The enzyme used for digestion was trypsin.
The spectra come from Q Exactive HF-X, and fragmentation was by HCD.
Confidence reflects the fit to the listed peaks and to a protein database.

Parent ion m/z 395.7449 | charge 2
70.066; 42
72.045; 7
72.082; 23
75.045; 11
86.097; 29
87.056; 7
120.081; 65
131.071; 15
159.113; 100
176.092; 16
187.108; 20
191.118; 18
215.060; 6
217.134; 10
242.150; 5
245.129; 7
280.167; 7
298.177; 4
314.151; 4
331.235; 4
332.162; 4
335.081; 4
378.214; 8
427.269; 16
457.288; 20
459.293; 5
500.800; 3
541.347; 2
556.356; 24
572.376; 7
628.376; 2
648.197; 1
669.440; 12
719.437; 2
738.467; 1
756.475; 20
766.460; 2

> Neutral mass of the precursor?
Take the m/z, subtract 1.00728, multiply what remains by 2, and you get 789.475 Da.

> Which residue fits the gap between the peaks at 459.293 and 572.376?
Gap: 113.083 | Match: leucine or isoleucine (L/I) | Residue mass: 113.084

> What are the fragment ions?
331.235 y3, 459.293 y4, 572.376 y5, 719.437 y6, 191.118 a2, 86.097 Imm-L/I, 120.081 Imm-F

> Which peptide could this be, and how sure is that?
1. AFIQLAK [98%]
Looks chimeric with: SVFPSIVGRPK (3+, m/z 396.24): 187.108 b2, 457.288 y4, 556.356 y5, 669.440 y6, 756.475 y7